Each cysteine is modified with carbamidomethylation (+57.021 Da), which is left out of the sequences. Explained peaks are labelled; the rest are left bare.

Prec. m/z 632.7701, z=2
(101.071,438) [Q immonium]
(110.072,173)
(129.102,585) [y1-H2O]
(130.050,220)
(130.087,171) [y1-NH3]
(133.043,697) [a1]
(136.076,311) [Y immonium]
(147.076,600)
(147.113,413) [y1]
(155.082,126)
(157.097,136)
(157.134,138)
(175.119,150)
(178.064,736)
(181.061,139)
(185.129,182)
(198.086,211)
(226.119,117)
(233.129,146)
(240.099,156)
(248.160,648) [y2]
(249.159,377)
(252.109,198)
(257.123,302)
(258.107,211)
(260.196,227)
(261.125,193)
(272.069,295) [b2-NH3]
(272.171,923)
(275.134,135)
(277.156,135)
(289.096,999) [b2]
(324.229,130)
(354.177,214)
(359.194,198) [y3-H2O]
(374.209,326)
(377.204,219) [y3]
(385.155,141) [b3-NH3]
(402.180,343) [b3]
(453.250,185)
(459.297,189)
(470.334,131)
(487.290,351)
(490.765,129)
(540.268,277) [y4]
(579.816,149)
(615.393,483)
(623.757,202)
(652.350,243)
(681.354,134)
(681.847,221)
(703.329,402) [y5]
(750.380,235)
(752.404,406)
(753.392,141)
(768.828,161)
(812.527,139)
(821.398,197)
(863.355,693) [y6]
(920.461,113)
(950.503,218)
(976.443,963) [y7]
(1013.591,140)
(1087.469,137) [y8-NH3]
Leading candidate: CQLCYYETK
Est. probability: 0.99
Modifications: only the fixed ones
Error: -0.6 ppm
Explained intensity: 42%
Backbone bonds with an ion: 7 of 8
Protein: Zinc finger protein 462 (ZNF462, Q96JM2)
Taxon: Homo sapiens

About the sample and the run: The material is from Homo sapiens. Conditions of this sample: strain: U2OS; treatment: hydroxyurea; time: 2 h; extract: His10-SUMO-2 conjugate purification (denaturing). Proteins were cut into peptides with trypsin. Spectra were acquired by HCD fragmentation.